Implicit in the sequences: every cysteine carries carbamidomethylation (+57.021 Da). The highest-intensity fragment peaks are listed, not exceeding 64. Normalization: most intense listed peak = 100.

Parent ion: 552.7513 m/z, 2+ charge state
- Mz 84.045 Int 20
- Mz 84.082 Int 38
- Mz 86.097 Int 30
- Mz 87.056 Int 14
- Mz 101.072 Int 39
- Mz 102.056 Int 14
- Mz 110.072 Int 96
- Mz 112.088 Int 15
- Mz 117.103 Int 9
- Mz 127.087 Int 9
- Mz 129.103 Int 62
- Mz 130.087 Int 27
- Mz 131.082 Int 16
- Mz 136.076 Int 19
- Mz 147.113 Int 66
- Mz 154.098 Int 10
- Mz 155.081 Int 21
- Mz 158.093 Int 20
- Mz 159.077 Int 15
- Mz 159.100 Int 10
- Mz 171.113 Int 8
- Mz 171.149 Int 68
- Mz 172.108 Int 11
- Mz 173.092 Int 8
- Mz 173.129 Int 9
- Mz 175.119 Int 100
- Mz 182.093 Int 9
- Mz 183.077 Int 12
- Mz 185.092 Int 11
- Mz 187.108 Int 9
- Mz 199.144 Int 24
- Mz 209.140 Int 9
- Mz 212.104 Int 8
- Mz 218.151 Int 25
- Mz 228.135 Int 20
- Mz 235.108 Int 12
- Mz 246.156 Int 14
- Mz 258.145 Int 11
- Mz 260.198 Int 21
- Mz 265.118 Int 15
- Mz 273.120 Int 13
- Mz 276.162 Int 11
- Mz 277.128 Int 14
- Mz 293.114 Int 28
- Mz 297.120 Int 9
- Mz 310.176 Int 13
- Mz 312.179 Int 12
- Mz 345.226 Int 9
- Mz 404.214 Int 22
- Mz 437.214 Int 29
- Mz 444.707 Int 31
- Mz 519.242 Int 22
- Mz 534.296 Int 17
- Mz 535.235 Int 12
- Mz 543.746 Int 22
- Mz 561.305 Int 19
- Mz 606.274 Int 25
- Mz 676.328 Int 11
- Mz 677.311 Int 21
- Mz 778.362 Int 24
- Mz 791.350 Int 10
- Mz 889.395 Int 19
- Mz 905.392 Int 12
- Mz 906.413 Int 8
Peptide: QANDDSEVAR
Chance of being right: 99%
PTMs: none | Theoretical neutral mass: 1103.4843 Da | Mass error: +3.4 ppm | Measured neutral mass: 1103.488 Da | Residues the ladder does not order: Q1-A2, S6-E7
Assignments: [(175.119, "y1"), (101.072, "a1"), (543.746, "prec-H2O(2+)"), (158.093, "y1-NH3"), (84.045, "imm. E-H2O"), (561.305, "y5"), (112.088, "imm. R-NH3"), (102.056, "imm. E"), (87.056, "imm. N"), (246.156, "y2"), (183.077, "b2-NH3"), (905.392, "y8"), (676.328, "y6"), (172.108, "a2"), (791.350, "y7"), (345.226, "y3"), (182.093, "b2-H2O"), (297.120, "b3-NH3")]

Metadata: The study covers Caenorhabditis elegans and Homo sapiens. For digestion, trypsin was used. Mass spectrometer Q Exactive HF, fragmentation HCD.